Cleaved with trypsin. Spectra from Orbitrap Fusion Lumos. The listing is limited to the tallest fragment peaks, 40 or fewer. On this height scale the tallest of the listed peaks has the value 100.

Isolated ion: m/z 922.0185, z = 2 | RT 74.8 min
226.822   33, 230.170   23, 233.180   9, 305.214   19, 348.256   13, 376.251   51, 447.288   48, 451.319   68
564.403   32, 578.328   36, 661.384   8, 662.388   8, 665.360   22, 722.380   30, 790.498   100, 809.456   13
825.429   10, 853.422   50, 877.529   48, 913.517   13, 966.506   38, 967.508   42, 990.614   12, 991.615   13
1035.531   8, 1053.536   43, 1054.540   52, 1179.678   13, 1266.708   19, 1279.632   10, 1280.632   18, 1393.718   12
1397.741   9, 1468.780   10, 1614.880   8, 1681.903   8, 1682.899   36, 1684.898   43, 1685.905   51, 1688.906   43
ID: (tmtpro)-AAMSGMLSPELK(tmtpro)
Probability: 0.99
PTMs: a TMTpro tag on the N-terminus and a TMTpro tag on K12
Elemental formula: C68[13C]14H141N15[15N]4O23S2
Explained intensity: 66%
Bond coverage: 10 of 11
Measured neutral mass: 1842.022 Da
Residues the ladder does not order: P9-E10
Fragment assignments: y1 at 451.32, y2 at 564.40, y4 at 790.50, y5 at 877.53, y6 at 990.61, b1 at 376.25, b2 at 447.29, b3 at 578.33, b4 at 665.36, b5 at 722.38, b6 at 853.42, b7 at 966.51, b8 at 1053.54, b10 at 1279.63, b8-H2O at 1035.53, a1 at 348.26, a6 at 825.43, intact tag at 305.21, b7 M+1 at 967.51, y6 M+1 at 991.62, b8 M+1 at 1054.54